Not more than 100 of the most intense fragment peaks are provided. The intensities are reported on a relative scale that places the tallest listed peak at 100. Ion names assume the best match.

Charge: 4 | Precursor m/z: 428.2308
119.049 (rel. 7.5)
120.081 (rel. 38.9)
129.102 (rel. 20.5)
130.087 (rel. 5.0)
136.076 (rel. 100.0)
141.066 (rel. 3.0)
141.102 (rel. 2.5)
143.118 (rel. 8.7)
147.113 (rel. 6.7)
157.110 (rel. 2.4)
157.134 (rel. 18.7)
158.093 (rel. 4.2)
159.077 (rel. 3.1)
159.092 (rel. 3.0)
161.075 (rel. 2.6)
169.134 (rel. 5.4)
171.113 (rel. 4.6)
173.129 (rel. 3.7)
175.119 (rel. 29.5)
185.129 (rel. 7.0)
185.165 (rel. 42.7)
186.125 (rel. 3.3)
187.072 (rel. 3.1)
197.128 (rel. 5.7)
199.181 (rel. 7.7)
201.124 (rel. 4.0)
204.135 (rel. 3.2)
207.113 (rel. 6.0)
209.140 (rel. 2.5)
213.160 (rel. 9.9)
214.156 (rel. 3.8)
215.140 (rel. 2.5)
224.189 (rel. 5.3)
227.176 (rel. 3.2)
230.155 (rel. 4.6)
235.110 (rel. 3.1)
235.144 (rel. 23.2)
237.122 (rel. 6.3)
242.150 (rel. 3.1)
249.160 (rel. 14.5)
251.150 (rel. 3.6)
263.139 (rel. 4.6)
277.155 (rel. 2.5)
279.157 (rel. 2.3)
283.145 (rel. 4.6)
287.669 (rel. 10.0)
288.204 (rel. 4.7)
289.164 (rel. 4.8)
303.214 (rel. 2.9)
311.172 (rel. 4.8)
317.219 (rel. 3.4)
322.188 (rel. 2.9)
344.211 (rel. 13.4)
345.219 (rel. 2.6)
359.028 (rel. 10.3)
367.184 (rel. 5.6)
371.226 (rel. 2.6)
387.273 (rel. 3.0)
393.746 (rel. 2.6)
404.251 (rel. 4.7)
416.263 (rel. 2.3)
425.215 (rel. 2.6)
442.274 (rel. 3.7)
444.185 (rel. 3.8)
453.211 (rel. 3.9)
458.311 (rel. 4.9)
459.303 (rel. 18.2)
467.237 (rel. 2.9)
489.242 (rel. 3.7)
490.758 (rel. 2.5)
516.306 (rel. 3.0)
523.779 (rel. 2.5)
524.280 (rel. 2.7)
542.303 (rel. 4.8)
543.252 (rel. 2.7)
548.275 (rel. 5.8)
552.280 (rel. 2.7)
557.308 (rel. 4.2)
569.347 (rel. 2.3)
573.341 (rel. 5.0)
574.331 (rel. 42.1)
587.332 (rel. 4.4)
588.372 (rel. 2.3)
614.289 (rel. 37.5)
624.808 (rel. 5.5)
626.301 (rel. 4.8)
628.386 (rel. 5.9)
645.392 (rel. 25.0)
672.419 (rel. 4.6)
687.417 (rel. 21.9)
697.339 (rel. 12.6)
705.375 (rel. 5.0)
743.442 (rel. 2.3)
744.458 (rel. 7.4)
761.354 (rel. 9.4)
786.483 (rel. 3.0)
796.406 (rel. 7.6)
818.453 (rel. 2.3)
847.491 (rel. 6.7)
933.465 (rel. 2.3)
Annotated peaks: [(175.119, "y1"), (303.214, "y2"), (459.303, "y4"), (230.155, "y4^2"), (574.331, "y5"), (287.669, "y5^2"), (687.417, "y6"), (344.211, "y6^2"), (786.483, "y7"), (393.746, "y7^2"), (171.113, "b2"), (614.289, "b6"), (761.354, "b7"), (626.301, "b11^2"), (157.110, "y1-18"), (158.093, "y1-17"), (442.274, "y4-17"), (557.308, "y5-17"), (279.157, "y5-17^2"), (425.215, "b4-17"), (143.118, "a2"), (185.165, "int VL-28"), (213.160, "int VL"), (235.144, "int YV-28"), (263.139, "int YV"), (444.185, "int RDGD"), (120.081, "immonium F"), (136.076, "immonium Y")]
Ranking: {"AVRDGDFYVLN(+0.98)GVKR": 0.99}
Mods: deamidation on N11 | Molecular formula: C76H120N22O23 | Explained intensity: 55% | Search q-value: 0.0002 | Taxon: Streptomyces peucetius | Order not shown by the fragments: A1-V2, R3-D6, G12-V13

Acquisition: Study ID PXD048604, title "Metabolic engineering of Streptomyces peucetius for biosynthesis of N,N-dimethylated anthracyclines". Species sampled: Streptomyces peucetius subsp. caesius. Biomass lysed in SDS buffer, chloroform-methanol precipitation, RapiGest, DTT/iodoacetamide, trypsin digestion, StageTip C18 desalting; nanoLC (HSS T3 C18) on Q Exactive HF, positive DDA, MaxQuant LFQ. The digesting enzyme was trypsin. Fragmentation was carried out by HCD, with Q Exactive HF as the instrument.